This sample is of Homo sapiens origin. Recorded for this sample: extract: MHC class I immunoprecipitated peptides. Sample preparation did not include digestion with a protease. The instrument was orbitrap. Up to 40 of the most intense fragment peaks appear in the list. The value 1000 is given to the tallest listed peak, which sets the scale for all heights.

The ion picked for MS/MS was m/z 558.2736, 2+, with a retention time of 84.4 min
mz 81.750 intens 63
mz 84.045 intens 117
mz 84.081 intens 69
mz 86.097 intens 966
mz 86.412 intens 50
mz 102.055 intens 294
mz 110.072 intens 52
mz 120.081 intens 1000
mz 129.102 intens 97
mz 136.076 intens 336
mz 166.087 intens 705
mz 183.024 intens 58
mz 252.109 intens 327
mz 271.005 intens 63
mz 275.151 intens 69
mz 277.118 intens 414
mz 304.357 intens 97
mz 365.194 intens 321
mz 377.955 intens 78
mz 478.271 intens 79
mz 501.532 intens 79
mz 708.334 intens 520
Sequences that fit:
* NHILDDIEF (secure)
PTMs: none; Chemical formula: C50H74N12O17; Monoisotopic mass: 1114.5295 Da; Share of listed intensity explained: 82%; Cleavages seen: 5 of 8; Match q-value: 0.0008; Precursor neutral mass: 1114.533 Da; Order not shown by the fragments: N1-H2, I7-E8
Ions assigned: 84.045 imm(E-18), 86.097 imm(L/I), 102.055 imm(E), 110.072 imm(H), 120.081 imm(F), 166.087 y1, 252.109 b2, 277.118 y2-18, 365.194 b3, 478.271 b4, 708.334 b6